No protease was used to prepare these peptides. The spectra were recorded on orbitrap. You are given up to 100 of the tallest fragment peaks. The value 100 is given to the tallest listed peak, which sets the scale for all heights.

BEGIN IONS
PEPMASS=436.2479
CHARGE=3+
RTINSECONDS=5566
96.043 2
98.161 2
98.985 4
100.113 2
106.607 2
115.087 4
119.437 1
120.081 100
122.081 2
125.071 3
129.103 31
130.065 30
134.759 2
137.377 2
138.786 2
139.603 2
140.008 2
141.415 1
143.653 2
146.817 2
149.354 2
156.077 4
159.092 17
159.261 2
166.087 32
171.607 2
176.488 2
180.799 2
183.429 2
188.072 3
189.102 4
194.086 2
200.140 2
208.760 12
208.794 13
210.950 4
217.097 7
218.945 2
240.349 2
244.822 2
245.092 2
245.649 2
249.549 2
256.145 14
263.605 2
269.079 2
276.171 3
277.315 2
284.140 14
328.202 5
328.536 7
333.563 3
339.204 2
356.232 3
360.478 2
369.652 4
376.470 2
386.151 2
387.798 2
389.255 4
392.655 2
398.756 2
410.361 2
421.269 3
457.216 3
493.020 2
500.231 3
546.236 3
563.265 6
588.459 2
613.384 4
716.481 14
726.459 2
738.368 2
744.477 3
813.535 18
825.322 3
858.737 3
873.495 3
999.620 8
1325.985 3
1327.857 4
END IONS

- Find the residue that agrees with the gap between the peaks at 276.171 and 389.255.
  Measured gap 113.084 versus residue mass 113.084: a match to leucine or isoleucine (L/I).

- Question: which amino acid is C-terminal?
  That is phenylalanine (F).

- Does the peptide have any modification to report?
  None to report.

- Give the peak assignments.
  immonium F = 120.081 | immonium W = 159.092 | y(1) = 166.087 | b(2) = 276.171 | int. IKN = 356.232 | b(3) = 389.255 | b(7)^2 = 421.269 | y(4)-NH3 = 546.236 | y(4) = 563.265 | b(5)-H2O = 613.384 | a(6) = 716.481 | b(6) = 744.477

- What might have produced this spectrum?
  1) KFIKNIPWNF (confident)

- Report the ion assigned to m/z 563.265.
  The identity of the m/z 563.265 peak is y(4): the last 4 residues (PWNF), charge 1+.

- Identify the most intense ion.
  The peak at m/z 120.081 belongs to immonium F, i.e. the immonium ion of phenylalanine.